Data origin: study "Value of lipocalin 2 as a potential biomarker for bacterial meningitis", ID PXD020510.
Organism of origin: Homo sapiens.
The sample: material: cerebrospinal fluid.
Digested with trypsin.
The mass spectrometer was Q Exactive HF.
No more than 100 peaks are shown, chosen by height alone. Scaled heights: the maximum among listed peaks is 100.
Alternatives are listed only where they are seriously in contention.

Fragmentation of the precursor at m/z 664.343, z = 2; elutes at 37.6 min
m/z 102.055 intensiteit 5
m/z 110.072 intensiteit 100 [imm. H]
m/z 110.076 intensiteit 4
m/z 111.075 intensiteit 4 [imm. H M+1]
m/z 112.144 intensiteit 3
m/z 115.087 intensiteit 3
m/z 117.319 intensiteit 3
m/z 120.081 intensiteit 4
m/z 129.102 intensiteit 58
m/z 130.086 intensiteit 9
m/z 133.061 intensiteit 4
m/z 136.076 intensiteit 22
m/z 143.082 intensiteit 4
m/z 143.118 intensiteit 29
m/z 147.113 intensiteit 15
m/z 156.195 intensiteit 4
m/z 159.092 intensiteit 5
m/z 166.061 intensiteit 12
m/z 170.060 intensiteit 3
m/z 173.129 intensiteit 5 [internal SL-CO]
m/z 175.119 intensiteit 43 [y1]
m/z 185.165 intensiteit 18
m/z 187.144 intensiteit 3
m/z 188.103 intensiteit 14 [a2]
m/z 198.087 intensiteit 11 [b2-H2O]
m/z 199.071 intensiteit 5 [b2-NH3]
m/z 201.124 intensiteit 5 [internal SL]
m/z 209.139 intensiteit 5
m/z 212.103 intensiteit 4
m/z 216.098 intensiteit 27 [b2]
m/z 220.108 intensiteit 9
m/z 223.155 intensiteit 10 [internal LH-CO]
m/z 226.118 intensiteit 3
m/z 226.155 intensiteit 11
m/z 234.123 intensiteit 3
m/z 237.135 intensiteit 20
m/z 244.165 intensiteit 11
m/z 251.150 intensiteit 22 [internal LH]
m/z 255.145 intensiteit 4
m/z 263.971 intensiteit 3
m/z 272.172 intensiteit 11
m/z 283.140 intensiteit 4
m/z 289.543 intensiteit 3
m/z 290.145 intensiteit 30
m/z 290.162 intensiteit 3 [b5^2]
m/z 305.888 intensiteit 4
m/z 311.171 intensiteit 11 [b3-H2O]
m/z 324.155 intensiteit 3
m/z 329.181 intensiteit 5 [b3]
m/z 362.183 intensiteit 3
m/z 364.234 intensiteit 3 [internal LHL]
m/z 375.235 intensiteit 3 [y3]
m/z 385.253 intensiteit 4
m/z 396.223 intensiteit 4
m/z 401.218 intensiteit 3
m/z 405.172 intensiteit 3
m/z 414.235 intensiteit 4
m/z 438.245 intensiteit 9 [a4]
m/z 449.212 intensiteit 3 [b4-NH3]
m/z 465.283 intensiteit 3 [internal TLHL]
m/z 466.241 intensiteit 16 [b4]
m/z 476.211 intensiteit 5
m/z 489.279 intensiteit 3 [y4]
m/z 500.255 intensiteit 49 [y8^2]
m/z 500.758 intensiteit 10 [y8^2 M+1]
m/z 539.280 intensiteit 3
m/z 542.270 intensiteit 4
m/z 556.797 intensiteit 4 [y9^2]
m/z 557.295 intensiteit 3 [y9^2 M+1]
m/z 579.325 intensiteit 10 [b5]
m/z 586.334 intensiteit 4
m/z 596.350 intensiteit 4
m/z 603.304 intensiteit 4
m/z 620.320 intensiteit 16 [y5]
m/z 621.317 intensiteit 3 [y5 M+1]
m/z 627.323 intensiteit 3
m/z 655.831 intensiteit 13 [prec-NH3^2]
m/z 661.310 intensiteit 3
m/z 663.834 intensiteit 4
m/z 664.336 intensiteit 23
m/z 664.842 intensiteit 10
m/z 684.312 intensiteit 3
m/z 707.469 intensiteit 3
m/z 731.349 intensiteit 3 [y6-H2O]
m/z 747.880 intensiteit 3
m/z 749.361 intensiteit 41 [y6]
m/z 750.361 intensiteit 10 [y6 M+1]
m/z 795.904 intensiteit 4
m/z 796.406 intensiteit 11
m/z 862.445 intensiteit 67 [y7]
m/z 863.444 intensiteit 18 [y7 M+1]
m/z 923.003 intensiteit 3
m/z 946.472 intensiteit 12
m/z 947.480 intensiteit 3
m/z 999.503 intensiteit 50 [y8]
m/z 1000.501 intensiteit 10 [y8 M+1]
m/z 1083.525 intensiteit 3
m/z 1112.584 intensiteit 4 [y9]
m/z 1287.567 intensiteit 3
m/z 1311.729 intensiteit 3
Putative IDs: {"NTLHLQ[Deamidated]MNSLR": 0.99}
Modifications: deamidation on Q6 | Chemical formula: C55H94N18O18S | Theoretical neutral mass: 1326.6714 Da | Share of listed intensity explained: 56% | Cleavages seen: 8 of 10 | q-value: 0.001 | Taxon: Homo sapiens